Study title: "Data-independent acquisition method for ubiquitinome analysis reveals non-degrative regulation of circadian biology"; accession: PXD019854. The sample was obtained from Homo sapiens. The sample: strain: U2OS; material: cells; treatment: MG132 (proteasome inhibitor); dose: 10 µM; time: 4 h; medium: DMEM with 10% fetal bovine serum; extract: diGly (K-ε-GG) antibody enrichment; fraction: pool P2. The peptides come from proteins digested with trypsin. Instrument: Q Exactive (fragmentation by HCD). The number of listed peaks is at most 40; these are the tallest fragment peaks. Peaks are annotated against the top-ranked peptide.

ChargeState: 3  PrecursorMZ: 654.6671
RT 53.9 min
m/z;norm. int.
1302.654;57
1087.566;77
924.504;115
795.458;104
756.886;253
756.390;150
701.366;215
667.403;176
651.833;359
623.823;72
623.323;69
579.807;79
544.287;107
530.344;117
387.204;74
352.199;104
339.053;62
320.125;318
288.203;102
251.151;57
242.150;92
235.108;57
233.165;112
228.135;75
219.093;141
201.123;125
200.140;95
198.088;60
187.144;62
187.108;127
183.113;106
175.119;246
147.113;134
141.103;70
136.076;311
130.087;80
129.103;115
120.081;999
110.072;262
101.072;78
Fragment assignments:
  120.081 F immonium
  651.833 y10++
  320.125 b3
  136.076 Y immonium
  110.072 H immonium
  756.886 y12-NH3++
  175.119 y1
  701.366 y11++
  667.403 y4
  756.390 y12-H2O++
  530.344 y3
  924.504 y6
  544.287 y7++
  795.458 y5
  288.203 y2
  200.140 internal-QV-CO
  242.150 internal-IQ
  579.807 y8++
  101.072 Q immonium
  1087.566 y7
  228.135 internal-QV
  623.823 y9++ iso1
  623.323 y9++
  1302.654 y10
  235.108 internal-AY
Possible identities:
* GDFIQVGSAYEQHK[GG]IR 0.99
Calculated mass: 1960.9755 Da
Intensity explained: 76%
Bonds covered: 12 of 15
Source protein: Inositol 1,4,5-trisphosphate receptor-interacting protein-like 2 (ITPRIPL2, Q3MIP1)
Location: 154-169
Measured neutral mass: 1960.979 Da
Order not shown by the fragments: G1-F3, I4-Q5